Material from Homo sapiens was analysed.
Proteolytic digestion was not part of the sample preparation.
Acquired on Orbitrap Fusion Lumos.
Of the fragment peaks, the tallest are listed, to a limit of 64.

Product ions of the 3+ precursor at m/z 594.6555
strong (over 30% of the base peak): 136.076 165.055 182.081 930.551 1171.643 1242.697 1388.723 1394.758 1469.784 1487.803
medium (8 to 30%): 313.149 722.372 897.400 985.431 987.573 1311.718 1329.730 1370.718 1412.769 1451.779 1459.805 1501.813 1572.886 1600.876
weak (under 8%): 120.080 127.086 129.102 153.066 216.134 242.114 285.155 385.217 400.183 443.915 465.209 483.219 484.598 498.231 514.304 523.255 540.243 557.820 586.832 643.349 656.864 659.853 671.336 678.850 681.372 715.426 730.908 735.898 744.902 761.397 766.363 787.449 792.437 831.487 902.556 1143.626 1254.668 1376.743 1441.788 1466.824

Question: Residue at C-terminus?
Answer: Tyrosine, i.e. Y.

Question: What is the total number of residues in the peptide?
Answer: It has 18 residues.

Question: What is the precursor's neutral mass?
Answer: It comes to 1780.945 Da, via (m/z − 1.00728) × 3.

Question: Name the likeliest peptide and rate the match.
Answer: SKGLFRAAVPSGASTGIY
Certainty: high

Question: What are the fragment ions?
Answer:
| m/z | ion |
|---|---|
| 1487.803 | b16 |
| 930.551 | b9 |
| 1469.784 | b16-H2O |
| 1242.697 | b13 |
| 182.081 | y1 |
| 1171.643 | b12 |
| 136.076 | immonium Y |
| 1600.876 | b17 |
| 1412.769 | b15-H2O |
| 1329.730 | b14 |
| 1459.805 | a16 |
| 1311.718 | b14-H2O |
| 1572.886 | a17 |
| 313.149 | internal-PSGA |
| 902.556 | a9 |
| 831.487 | b8 |
| 242.114 | internal-PSG |
| 735.898 | b16-NH3++ |
| 216.134 | b2 |
| 120.080 | immonium F |
| 557.820 | b11++ |
| 792.437 | b17-NH3++ |
| 400.183 | internal-PSGAS |
| 514.304 | b10++ |
| 656.864 | b14-NH3++ |

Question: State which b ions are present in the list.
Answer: b2, b8, b9, b10, b11, b12, b13, b14, b16 and b17.